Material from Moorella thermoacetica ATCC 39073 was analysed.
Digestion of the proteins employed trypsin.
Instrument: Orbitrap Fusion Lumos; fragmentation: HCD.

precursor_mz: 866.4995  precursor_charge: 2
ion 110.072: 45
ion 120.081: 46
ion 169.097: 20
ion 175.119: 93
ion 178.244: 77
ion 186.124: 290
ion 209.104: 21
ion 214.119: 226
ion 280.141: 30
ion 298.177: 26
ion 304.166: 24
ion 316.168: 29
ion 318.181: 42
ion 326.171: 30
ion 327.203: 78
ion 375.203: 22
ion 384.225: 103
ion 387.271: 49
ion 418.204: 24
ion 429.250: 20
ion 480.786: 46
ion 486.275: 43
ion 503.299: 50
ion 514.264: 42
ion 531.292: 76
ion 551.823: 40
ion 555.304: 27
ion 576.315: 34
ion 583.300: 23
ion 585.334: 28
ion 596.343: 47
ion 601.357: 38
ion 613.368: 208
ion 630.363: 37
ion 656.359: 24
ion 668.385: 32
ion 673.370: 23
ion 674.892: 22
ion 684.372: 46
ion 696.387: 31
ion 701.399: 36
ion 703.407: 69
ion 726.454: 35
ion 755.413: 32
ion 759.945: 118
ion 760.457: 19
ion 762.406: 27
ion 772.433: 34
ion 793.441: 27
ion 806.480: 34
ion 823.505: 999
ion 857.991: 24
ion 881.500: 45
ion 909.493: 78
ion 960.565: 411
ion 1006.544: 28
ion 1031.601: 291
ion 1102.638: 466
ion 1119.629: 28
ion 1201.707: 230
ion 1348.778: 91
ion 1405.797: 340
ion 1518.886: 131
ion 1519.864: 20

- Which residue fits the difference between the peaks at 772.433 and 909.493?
  The distance between the peaks is 137.060, which fits the residue mass of histidine (H), 137.059.

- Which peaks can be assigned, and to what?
  - 110.072: imm H
- 120.081: imm F
- 175.119: y1
- 186.124: a2
- 209.104: AH internal
- 214.119: b2
- 280.141: AAH internal
- 304.166: GFV internal
- 318.181: LGF internal
- 326.171: PEV internal
- 327.203: b3
- 375.203: GFVA internal
- 384.225: b4
- 387.271: y3
- 480.786: y8++
- 503.299: a5
- 514.264: b5-NH3
- 531.292: b5
- 551.823: y10++
- 596.343: y5-NH3
- 601.357: y11++
- 613.368: y5
- 630.363: b6
- 673.370: b13++
- 674.892: y12++
- 684.372: b7-NH3
- 701.399: b7
- 703.407: y13++
- 726.454: y6
- 755.413: b8-NH3
- 759.945: y14++
- 772.433: b8
- 806.480: y7-NH3
- 823.505: y7
- 857.991: p-NH3++
- 881.500: a9
- 909.493: b9
- 960.565: y8
- 1006.544: b10
- 1031.601: y9
- 1102.638: y10
- 1119.629: b11
- 1201.707: y11
- 1348.778: y12
- 1405.797: y13
- 1518.886: y14

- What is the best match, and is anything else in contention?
  NVLGFVAAHPIPEVIR - high, 99%

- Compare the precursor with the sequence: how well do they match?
  Taking 866.4989 as the calculated m/z, the error equals +0.7 ppm.

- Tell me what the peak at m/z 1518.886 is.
  The m/z 1518.886 peak is y14, meaning the last 14 residues (LGFVAAHPIPEVIR), charge 1+.